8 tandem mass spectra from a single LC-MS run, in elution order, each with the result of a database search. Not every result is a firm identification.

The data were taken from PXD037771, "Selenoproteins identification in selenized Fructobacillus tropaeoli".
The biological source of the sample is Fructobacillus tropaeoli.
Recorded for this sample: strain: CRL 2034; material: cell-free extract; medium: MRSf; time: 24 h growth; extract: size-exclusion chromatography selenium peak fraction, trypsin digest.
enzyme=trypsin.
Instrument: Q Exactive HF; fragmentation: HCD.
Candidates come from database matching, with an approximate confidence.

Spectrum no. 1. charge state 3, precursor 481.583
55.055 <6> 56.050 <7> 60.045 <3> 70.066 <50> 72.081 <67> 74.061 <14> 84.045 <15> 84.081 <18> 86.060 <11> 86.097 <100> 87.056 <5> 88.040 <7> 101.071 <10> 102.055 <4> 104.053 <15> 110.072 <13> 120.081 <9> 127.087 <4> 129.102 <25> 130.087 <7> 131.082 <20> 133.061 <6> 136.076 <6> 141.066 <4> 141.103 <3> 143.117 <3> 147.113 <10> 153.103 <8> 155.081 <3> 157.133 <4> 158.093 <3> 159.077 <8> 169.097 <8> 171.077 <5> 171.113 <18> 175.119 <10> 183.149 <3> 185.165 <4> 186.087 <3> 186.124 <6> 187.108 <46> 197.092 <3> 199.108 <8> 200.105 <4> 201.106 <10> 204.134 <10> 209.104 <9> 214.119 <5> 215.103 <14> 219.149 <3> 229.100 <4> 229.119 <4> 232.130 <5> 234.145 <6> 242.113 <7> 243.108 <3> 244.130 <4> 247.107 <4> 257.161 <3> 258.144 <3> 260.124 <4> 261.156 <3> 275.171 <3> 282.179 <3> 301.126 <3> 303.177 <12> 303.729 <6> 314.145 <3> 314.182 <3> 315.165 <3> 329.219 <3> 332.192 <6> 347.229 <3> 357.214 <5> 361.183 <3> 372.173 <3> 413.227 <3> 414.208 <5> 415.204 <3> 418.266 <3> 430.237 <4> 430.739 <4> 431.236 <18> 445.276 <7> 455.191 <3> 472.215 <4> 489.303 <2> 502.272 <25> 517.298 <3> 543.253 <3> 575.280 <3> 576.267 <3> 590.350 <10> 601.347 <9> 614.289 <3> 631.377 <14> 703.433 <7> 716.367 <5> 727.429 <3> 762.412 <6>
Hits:
1. SAANQAALDVAQGAR (confidence 99%)
Marked peaks: 60.05 a1, 72.08 immonium V, 84.05 immonium Q-NH3, 86.10 immonium L/I, 87.06 immonium N, 88.04 immonium D, 101.07 immonium Q, 131.08 a2, 141.07 b2-H2O, 158.09 y1-NH3, 159.08 b2, 175.12 y1, 303.18 y3, 314.15 int(ANQ), 413.23 y4-H2O, 414.21 y4-NH3, 431.24 y4, 455.19 b5-NH3, 472.22 b5, 502.27 y5, 543.25 b6, 601.35 y6, 614.29 b7, 716.37 y7

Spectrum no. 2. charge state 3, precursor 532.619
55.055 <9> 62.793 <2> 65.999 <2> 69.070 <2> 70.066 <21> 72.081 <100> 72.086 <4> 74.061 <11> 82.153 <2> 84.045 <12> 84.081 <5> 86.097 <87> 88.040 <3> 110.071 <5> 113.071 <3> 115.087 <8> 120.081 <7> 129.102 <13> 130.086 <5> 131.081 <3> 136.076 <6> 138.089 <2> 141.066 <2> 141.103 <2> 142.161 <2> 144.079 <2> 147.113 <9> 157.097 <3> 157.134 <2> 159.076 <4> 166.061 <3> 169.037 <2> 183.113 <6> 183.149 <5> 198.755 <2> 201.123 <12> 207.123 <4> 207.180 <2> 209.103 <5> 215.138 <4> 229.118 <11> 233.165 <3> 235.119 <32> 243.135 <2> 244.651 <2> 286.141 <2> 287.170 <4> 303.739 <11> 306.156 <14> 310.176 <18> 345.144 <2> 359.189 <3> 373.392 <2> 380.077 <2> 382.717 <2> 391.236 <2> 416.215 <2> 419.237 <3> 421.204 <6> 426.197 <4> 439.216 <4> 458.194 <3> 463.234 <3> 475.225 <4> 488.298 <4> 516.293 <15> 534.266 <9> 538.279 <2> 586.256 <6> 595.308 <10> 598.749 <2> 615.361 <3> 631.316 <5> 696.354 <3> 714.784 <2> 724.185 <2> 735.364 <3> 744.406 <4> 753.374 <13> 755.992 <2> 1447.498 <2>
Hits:
1. LDPHAPIVGTGVEYK (confidence 99%)
Marked peaks: 70.07 immonium P, 72.08 immonium V, 74.06 y1²⁺, 84.05 immonium E-H2O, 84.08 immonium K-NH3, 86.10 immonium L/I, 88.04 immonium D, 110.07 immonium H, 129.10 y1-H2O, 130.09 y1-NH3, 131.08 int(GT-CO), 136.08 immonium Y, 141.07 int(GT-H2O), 147.11 y1, 157.10 int(VG), 159.08 int(GT), 201.12 a2, 207.12 int(PH-CO), 209.10 int(HA), 229.12 b2, 235.12 int(PH), 286.14 int(GVE), 306.16 int(PHA), 310.18 y2, 419.24 int(HAPI), 421.20 y3-H2O, 439.22 y3, 463.23 b4, 516.29 int(PHAPI), 534.27 b5, 538.28 y4, 595.31 y5, 615.36 int(PHAPIV), 631.32 b6, 696.35 y6, 735.36 y7-H2O, 744.41 b7, 753.37 y7

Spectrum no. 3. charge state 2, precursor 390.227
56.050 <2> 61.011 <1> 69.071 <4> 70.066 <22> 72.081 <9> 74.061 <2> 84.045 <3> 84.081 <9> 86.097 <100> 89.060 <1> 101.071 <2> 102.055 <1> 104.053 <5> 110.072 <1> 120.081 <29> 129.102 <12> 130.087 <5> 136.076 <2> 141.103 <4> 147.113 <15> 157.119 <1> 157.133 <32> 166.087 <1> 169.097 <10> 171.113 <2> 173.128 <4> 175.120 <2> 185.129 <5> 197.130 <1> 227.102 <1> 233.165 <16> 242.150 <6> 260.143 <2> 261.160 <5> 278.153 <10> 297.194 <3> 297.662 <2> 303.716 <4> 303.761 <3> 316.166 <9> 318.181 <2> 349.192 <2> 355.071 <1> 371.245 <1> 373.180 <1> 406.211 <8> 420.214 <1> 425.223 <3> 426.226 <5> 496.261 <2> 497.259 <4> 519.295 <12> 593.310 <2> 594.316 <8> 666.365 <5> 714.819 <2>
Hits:
1. IFLGAMK (confidence 99%)
Marked peaks: 84.08 immonium K-NH3, 86.10 immonium L/I, 104.05 immonium M, 120.08 immonium F, 129.10 y1-H2O, 130.09 y1-NH3, 147.11 y1, 171.11 int(LG), 233.17 a2, 242.15 int(LGA), 260.14 y2-H2O, 261.16 b2, 278.15 y2, 318.18 int(FLG), 349.19 y3, 406.21 y4, 519.30 y5, 666.37 y6

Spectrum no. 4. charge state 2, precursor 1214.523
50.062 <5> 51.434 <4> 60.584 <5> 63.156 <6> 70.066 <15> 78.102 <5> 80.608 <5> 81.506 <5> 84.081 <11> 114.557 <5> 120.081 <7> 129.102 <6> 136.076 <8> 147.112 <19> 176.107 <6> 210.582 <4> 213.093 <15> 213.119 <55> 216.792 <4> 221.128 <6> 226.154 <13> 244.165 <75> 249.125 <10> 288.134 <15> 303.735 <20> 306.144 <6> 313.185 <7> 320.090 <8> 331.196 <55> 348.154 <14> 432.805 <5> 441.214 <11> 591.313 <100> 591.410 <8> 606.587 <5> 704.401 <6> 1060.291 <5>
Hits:
1. FTGYGM[Oxidation]DQDANQESYLPYSPK with an M+1 precursor (confidence 50%)
2. FTGYGM[Oxidation]DQDAN[Deamidated]QESYLPYSPK (confidence 20%)
3. FTGYGM[Oxidation]DQDANQ[Deamidated]ESYLPYSPK (confidence 5%)
4. FTGYGM[Oxidation]DQ[Deamidated]DANQESYLPYSPK (confidence 5%)
A deamidated peptide is hard to tell from a heavier isotope of the unmodified one.
Marked peaks, taking the likeliest candidate: 70.07 immonium P, 84.08 immonium K-NH3, 120.08 immonium F, 129.10 y1-H2O, 136.08 immonium Y, 147.11 y1, 221.13 a2, 226.15 y2-H2O, 244.17 y2, 249.13 b2, 288.13 b3-H2O, 306.14 b3, 313.19 y3-H2O, 320.09 int(GM[Oxidation]D), 331.20 y3, 348.15 int(PYS), 591.31 y5, 704.40 y6

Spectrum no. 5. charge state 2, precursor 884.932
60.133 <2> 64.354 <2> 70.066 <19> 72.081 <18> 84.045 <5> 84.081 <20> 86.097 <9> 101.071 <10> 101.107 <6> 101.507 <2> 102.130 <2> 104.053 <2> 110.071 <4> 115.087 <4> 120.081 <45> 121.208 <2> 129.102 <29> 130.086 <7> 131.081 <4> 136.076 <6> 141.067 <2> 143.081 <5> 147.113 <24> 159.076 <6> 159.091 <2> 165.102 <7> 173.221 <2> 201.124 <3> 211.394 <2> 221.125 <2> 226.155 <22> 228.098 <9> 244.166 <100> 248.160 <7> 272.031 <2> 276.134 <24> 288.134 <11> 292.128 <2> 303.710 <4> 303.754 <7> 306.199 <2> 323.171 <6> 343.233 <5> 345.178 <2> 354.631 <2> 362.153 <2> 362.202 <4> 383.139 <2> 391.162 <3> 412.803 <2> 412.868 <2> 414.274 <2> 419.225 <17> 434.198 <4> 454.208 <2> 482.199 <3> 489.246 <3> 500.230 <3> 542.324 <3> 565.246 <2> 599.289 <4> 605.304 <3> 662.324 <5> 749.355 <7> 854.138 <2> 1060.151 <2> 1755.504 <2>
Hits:
1. GTFQMVFDHYQAVPK with an M+1 precursor (confidence 99%)
Marked peaks: 70.07 immonium P, 72.08 immonium V, 84.05 immonium Q-NH3, 84.08 immonium K-NH3, 101.07 immonium Q, 101.11 immonium K, 104.05 immonium M, 110.07 immonium H, 120.08 immonium F, 129.10 y1-H2O, 130.09 y1-NH3, 131.08 a2, 136.08 immonium Y, 141.07 b2-H2O, 147.11 y1, 159.08 b2, 226.16 y2-H2O, 244.17 y2, 276.13 int(FQ), 288.13 b3-H2O, 292.13 int(YQ), 343.23 y3, 414.27 y4, 434.20 b4, 542.32 y5, 565.25 b5

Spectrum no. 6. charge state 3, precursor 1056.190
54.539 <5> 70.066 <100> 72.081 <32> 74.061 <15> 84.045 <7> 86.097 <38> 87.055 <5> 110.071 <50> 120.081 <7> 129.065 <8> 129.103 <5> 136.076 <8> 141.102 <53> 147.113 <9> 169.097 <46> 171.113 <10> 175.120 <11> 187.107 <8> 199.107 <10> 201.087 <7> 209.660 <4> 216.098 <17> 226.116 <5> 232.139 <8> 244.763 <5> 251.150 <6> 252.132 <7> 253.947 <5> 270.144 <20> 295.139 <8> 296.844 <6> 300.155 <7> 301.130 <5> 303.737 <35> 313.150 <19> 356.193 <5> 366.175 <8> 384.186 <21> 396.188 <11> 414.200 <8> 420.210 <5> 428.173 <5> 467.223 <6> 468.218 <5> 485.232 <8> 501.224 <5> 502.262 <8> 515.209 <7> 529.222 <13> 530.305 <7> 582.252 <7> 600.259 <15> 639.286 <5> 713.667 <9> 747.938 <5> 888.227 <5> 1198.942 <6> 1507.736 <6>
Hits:
1. APTNTDGILSPTDNSVLHYDFITYANLGR with an M+1 precursor (confidence 90%)
Marked peaks: 70.07 immonium P, 72.08 immonium V, 74.06 immonium T, 86.10 immonium L/I, 87.06 immonium N, 110.07 immonium H, 120.08 immonium F, 136.08 immonium Y, 141.10 a2, 169.10 b2, 171.11 int(GI), 175.12 y1, 187.11 int(SV), 199.11 int(PT), 216.10 int(TN), 232.14 y2, 251.15 int(LH), 252.13 b3-H2O, 270.14 b3, 295.14 int(PTN-H2O), 301.13 int(HY), 313.15 int(PTN), 356.19 a4, 366.18 b4-H2O, 384.19 b4, 414.20 int(PTNT), 467.22 b5-H2O, 485.23 b5, 515.21 int(PTDNS), 529.22 int(PTNTD), 530.31 y5, 582.25 b6-H2O, 600.26 b6

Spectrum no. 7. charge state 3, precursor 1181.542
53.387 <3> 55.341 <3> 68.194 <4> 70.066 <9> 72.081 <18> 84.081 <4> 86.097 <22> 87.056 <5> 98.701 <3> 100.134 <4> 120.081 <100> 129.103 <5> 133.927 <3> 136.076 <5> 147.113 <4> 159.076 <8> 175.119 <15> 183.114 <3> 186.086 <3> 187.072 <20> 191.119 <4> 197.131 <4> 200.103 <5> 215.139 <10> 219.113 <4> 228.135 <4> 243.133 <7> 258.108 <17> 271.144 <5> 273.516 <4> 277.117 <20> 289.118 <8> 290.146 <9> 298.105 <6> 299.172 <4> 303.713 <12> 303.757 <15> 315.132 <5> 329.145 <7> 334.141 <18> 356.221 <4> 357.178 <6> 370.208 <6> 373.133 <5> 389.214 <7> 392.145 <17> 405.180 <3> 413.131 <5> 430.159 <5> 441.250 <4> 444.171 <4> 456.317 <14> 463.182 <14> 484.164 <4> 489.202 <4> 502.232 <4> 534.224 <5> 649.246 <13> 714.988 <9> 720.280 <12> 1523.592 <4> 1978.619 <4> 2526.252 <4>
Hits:
1. DAFEDAAVQAAVDNAEVVGGNLPEEM[Oxidation]IHEDVDR with an M+1 precursor (confidence 85%)
Marked peaks: 70.07 immonium P, 72.08 immonium V, 86.10 immonium L/I, 87.06 immonium N, 120.08 immonium F, 159.08 a2, 175.12 y1, 186.09 int(NA), 187.07 b2, 191.12 int(AF-CO), 200.10 int(QA), 219.11 int(AF), 228.14 int(VQ), 258.11 int(DAA), 277.12 int(FE), 290.15 y2, 299.17 int(AVQ), 315.13 int(NAE), 329.15 int(VDN), 334.14 b3, 357.18 int(DAAV), 370.21 int(AAVQ), 389.21 y3, 392.15 int(FED), 430.16 int(DNAE), 463.18 b4, 649.25 b6, 720.28 b7

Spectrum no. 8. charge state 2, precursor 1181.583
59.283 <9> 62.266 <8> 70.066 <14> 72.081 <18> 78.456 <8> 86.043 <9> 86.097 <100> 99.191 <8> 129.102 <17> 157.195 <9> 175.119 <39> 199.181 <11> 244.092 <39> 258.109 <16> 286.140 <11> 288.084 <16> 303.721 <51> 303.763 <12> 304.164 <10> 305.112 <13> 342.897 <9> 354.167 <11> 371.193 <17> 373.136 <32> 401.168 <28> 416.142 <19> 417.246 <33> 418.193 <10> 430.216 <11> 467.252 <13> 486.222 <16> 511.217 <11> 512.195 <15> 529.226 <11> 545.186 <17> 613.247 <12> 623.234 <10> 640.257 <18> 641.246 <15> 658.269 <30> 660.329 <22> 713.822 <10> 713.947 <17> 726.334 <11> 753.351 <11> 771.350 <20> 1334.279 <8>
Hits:
1. IGDDQELLIINNFTDQDLER with an M+1 precursor (confidence 90%)
Marked peaks: 86.10 immonium L/I, 175.12 y1, 244.09 int(DQ), 258.11 int(QE), 286.14 b3, 288.08 int(GDD), 304.16 y2, 371.19 int(QEL), 373.14 int(DQE), 401.17 b4, 416.14 int(GDDQ), 417.25 y3, 486.22 int(DQEL), 511.22 b5-H2O, 512.20 b5-NH3, 529.23 b5, 640.26 b6-H2O, 641.25 b6-NH3, 658.27 b6, 660.33 y5, 771.35 b7